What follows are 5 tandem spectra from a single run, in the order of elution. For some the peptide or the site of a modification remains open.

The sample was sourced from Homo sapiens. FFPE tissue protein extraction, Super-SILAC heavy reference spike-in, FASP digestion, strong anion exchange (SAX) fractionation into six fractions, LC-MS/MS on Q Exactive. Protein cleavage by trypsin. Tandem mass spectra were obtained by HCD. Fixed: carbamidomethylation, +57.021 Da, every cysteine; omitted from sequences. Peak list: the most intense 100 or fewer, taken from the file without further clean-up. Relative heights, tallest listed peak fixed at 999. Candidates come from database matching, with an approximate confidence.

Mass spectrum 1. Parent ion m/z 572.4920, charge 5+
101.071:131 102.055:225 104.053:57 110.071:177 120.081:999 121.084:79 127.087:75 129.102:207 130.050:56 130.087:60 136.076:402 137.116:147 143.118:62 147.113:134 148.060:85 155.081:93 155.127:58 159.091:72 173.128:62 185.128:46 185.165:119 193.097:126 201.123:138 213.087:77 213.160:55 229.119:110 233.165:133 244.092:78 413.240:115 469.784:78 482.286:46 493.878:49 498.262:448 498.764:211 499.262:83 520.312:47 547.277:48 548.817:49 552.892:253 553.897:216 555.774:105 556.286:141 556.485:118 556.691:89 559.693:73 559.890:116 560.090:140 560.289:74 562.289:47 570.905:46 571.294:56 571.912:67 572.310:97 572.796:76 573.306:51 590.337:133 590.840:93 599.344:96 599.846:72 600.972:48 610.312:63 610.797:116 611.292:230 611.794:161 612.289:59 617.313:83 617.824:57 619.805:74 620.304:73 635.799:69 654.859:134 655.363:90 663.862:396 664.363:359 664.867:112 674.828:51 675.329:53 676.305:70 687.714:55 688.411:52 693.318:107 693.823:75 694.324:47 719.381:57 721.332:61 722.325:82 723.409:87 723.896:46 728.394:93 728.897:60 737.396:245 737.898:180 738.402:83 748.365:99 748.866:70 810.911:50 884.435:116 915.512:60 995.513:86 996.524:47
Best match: SFRILAHLTGTEFM[Oxidation]QDPDEEHLKK, 99%
Fragment assignments:
  101.071 imm Q
  102.055 imm E
  104.053 imm M
  110.071 imm H
  120.081 imm F
  121.084 imm F isotope
  129.102 y1-H2O
  130.087 y1-NH3
  147.113 y1
  185.128 internal LA
  213.087 internal DP
  244.092 internal QD
  413.240 b7++
  469.784 b8++
  498.262 y8++
  498.764 y8++ isotope
  499.262 y8++ 2nd isotope
  520.312 b9++
  548.817 b10++
  555.774 y9++
  559.693 precursor-CH4SO^5
  559.890 precursor-CH4SO^5 isotope
  560.090 precursor-CH4SO^5 2nd isotope
  560.289 precursor-CH4SO^5 3rd isotope
  590.337 b11-H2O++
  590.840 b11-H2O++ isotope
  599.344 b11++
  599.846 b11++ isotope
  610.797 y10-H2O++
  611.292 y10-NH3++
  611.794 y10-NH3++ isotope
  619.805 y10++
  620.304 y10++ isotope
  654.859 b12-H2O++
  655.363 b12-H2O++ isotope
  663.862 b12++
  664.363 b12++ isotope
  664.867 b12++ 2nd isotope
  688.411 b6
  693.318 y11++
  693.823 y11++ isotope
  694.324 y11++ 2nd isotope
  728.394 b13-H2O++
  728.897 b13-H2O++ isotope
  737.396 b13++
  737.898 b13++ isotope
  738.402 b13++ 2nd isotope
  810.911 b14++
  995.513 y8
  996.524 y8 isotope

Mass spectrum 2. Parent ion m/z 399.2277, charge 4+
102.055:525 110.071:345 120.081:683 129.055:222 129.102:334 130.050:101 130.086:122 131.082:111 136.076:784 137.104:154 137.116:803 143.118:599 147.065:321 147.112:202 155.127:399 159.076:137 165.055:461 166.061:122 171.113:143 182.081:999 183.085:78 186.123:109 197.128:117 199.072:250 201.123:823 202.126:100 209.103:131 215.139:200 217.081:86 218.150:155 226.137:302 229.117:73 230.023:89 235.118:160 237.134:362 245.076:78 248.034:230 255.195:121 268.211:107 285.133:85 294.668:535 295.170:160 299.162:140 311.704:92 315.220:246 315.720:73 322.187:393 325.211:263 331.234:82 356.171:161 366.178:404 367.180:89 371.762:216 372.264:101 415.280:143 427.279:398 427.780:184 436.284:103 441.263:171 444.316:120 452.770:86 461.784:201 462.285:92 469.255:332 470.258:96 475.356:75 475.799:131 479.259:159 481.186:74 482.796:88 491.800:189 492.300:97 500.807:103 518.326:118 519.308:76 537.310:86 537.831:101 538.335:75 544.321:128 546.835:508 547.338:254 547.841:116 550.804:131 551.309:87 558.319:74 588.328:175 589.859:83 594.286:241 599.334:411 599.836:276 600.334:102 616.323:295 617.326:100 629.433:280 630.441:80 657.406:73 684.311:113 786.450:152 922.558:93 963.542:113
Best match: VHELN[Deamidated]EEIGKLLAK, 99%
Fragment assignments:
  102.055 imm E
  110.071 imm H
  129.102 y1-H2O
  130.086 y1-NH3
  147.112 y1
  201.123 y2-NH3
  202.126 y2-NH3 isotope
  218.150 y2
  237.134 b2
  315.220 y6++
  315.720 y6++ isotope
  331.234 y3
  366.178 b3
  367.180 b3 isotope
  371.762 y7++
  372.264 y7++ isotope
  427.279 y8-H2O++
  427.780 y8-H2O++ isotope
  436.284 y8++
  444.316 y4
  479.259 b4
  491.800 y9-H2O++
  492.300 y9-H2O++ isotope
  500.807 y9++
  558.319 y10++
  594.286 b5
  629.433 y6
  630.441 y6 isotope

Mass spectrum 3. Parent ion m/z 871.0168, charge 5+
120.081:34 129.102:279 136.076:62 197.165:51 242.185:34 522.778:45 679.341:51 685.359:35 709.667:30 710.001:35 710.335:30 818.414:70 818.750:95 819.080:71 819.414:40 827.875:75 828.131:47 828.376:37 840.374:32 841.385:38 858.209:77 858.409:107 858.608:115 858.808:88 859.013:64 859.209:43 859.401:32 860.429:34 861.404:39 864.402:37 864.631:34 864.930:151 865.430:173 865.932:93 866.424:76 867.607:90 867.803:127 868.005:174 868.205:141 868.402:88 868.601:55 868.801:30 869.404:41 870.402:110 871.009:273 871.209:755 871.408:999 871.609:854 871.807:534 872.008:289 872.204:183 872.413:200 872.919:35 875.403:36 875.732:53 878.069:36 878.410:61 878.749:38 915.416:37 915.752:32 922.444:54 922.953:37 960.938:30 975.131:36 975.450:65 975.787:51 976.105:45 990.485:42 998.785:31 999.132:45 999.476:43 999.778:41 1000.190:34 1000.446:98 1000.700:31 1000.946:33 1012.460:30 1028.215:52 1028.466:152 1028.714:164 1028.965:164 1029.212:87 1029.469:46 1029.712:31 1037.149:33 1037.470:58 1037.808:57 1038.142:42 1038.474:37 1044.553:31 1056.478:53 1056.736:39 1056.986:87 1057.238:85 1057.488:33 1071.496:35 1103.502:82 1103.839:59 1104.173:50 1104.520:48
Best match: KILSACEKNPTDAYQLNYDM[Oxidation]HNPFDICAASYRPIYR, 99%
Fragment assignments:
  120.081 imm F
  136.076 imm Y
  242.185 b2
  522.778 b9++
  679.341 b12++
  685.359 y11++
  709.667 y17+++
  710.001 y17+++ isotope
  710.335 y17+++ 2nd isotope
  840.374 y20+++
  858.209 precursor-CH4SO^5
  858.409 precursor-CH4SO^5 isotope
  858.608 precursor-CH4SO^5 2nd isotope
  858.808 precursor-CH4SO^5 3rd isotope
  860.429 b15++
  864.930 y14++
  865.430 y14++ isotope
  865.932 y14++ 2nd isotope
  867.607 precursor-NH3^5
  867.803 precursor-NH3^5 isotope
  868.005 precursor-NH3^5 2nd isotope
  868.205 precursor-NH3^5 3rd isotope
  871.009 precursor^5
  871.209 precursor^5 isotope
  871.408 precursor^5 2nd isotope
  871.609 precursor^5 3rd isotope
  878.069 y21+++
  878.410 y21+++ isotope
  878.749 y21+++ 2nd isotope
  975.131 y23+++
  990.485 y16++
  998.785 y24+++
  1037.149 y25+++
  1044.553 b9

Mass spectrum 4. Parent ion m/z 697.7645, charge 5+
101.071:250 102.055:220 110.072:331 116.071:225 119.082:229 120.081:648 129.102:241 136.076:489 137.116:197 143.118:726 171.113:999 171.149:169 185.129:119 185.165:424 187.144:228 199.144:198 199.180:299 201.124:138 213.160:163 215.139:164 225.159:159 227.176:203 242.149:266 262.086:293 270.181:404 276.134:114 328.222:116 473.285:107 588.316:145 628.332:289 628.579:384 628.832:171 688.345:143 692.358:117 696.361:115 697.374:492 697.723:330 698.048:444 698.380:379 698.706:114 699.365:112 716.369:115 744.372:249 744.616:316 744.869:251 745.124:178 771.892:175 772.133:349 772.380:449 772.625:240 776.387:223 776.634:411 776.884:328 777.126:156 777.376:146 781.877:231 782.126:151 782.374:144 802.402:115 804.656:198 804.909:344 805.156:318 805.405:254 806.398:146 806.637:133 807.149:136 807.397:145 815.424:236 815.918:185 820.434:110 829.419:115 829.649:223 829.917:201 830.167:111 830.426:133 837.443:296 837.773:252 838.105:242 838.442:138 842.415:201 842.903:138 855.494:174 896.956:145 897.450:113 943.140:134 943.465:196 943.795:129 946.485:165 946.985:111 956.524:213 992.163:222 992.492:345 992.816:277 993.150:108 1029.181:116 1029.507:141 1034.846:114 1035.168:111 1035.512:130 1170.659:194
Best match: VAVIQFSDDPKVEFLLNAHSSKDEVQN[Deamidated]AVQR, 45%; alternatively VAVIQFSDDPKVEFLLNAHSSKDEVQ[Deamidated]NAVQR, 35%
These differ only in where the modification sits.
Fragment assignments for the first candidate:
  101.071 imm Q
  102.055 imm E
  110.072 imm H
  120.081 imm F
  143.118 a2
  171.113 b2
  270.181 b3
  473.285 y4
  588.316 y5
  716.369 y6
  776.387 y14-H2O++
  776.884 y14-NH3++
  815.424 y7
  837.443 y22+++
  837.773 y22+++ isotope
  838.105 y22+++ 2nd isotope
  838.442 y22+++ 3rd isotope
  842.415 y15++
  943.140 y25+++
  946.485 y17-H2O++
  946.985 y17-H2O++ isotope
  992.163 y26+++
  992.492 y26+++ isotope
  1034.846 y27+++

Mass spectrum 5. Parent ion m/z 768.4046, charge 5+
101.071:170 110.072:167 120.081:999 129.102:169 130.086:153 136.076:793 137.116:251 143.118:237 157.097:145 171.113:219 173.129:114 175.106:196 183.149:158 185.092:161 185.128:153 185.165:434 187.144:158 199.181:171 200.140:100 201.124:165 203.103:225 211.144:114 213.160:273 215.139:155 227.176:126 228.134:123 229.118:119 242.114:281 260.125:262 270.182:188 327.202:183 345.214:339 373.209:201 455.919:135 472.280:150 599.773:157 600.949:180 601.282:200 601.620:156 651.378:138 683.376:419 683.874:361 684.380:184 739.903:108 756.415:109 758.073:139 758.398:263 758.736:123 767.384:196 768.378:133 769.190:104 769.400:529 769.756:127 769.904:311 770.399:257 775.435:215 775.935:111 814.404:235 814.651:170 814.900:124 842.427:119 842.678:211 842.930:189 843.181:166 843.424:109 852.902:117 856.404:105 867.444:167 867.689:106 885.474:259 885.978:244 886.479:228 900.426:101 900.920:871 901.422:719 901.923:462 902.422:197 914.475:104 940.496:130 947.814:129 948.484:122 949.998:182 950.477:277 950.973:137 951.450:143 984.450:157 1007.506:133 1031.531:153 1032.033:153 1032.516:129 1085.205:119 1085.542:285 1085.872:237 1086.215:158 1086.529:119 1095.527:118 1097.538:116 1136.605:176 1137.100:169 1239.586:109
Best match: TTGIVLDSGDGVTHNVPIYEGYALPHAIM[Oxidation]RLDLAGR, 90%
Fragment assignments:
  110.072 imm H
  136.076 imm Y
  175.106 a2
  185.092 b2-H2O
  203.103 b2
  242.114 b3-H2O
  260.125 b3
  270.182 internal GIV
  345.214 a4
  373.209 b4
  455.919 y12+++
  472.280 b5
  651.378 y12-CH4SO++
  683.376 y12++
  683.874 y12++ isotope
  684.380 y12++ 2nd isotope
  758.073 y20+++
  775.435 y14++
  775.935 y14++ isotope
  885.474 y16++
  885.978 y16++ isotope
  886.479 y16++ 2nd isotope
  949.998 y17++
  1031.531 y18++
  1032.033 y18++ isotope
  1085.205 y30+++
  1085.542 y30+++ isotope
  1085.872 y30+++ 2nd isotope
  1086.215 y30+++ 3rd isotope
  1097.538 b12-H2O
  1136.605 y20++
  1137.100 y20++ isotope